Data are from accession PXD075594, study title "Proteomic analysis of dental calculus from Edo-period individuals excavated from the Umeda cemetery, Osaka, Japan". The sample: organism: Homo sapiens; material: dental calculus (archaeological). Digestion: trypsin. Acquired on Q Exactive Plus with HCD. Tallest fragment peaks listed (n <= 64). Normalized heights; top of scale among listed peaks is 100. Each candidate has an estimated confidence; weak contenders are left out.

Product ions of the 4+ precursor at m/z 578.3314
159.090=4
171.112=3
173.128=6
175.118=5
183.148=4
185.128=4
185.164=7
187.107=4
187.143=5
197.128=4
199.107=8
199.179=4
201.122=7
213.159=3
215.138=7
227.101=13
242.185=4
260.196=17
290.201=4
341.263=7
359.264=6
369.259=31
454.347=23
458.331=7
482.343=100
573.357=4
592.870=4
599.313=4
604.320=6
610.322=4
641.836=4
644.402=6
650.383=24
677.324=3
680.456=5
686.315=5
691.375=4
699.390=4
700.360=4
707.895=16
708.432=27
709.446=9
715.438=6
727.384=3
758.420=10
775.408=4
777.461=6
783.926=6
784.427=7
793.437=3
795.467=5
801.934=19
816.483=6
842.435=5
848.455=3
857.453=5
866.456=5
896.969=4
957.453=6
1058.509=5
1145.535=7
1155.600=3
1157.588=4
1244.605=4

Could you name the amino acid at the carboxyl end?
Lysine (K)

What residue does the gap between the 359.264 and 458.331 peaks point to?
A gap of 99.067 fits valine (V), residue mass 99.068.

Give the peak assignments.
y2 260.196 | y3 359.264 | y4 458.331 | y5 573.357 | y7 715.438 | y8 816.483 | y11^2+ 592.870 | y12^2+ 650.383 | y13^2+ 707.895 | y14^2+ 758.420 | y15^2+ 801.934 | y16^2+ 866.456 | y17^3+ 610.322 | b3 369.259 | b4 482.343 | b5^2+ 290.201 | b6 708.432 | b7 795.467 | b11^2+ 641.836 | b12^2+ 691.375 | y2-H2O 242.185 | y16-H2O^2+ 857.453 | b7-H2O 777.461 | a3 341.263 | a4 454.347 | int(IV-CO) 185.164 | int(LT-CO) 187.143 | int(LT-H2O) 197.128 | int(PE-CO) 199.107 | int(IV) 213.159 | int(LT) 215.138 | int(PE) 227.101

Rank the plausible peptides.
RIVLPESTDDRVLTAADVVLK (0.99)

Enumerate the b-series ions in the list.
b3, b4, b5, b6, b7, b11 and b12.

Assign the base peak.
m/z 482.343: b4, the first 4 residues (RIVL), charge 1+.

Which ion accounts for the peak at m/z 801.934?
m/z 801.934, ion y15^2+, the last 15 residues (STDDRVLTAADVVLK), charge 2+.